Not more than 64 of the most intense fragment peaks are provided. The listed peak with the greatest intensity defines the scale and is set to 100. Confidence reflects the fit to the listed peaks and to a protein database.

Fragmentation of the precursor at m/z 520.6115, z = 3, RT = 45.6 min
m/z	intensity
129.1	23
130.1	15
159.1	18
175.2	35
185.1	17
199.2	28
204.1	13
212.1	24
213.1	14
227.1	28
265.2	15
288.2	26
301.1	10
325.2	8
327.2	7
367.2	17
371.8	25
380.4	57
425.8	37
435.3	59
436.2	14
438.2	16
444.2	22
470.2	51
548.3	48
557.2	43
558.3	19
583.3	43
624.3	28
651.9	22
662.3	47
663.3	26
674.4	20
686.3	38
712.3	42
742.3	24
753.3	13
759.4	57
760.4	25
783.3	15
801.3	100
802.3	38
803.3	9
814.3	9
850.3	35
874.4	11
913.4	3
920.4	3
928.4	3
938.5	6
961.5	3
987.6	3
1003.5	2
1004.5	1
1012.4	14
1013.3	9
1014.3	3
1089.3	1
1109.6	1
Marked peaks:
y1: 175.2
y2: 288.2
y3: 435.3
y4: 548.3
y5: 662.3
y6: 759.4
y6^2: 380.4
y7: 874.4
y7^2: 438.2
y8: 1003.5
b4: 444.2
b5: 557.2
b6: 686.3
b7: 801.3
b9: 1012.4
y6-NH3: 742.3
b3-H2O: 325.2
b7-H2O: 783.3
y3 isotope: 436.2
b5 isotope: 558.3
y5 isotope: 663.3
y6 isotope: 760.4
b7 isotope: 802.3
y8 isotope: 1004.5
b9 isotope: 1013.3
Best candidate: ERGTLEDPNLFIR, very strong, 99%
Modified residues: none; Formula: C68H110N20O22; Monoisotopic mass: 1558.8104 Da; Precursor mass error: +1.5 ppm; Explained intensity: 56%; Cleavages seen: 9 of 12; Neutral mass: 1558.813 Da; Peptide ends: one end was not made by the enzyme

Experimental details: Proteolysis: trypsin. Tandem mass spectra were obtained on Orbitrap Fusion by means of HCD fragmentation. The fragment scans are low resolution (about ±0.5 m/z).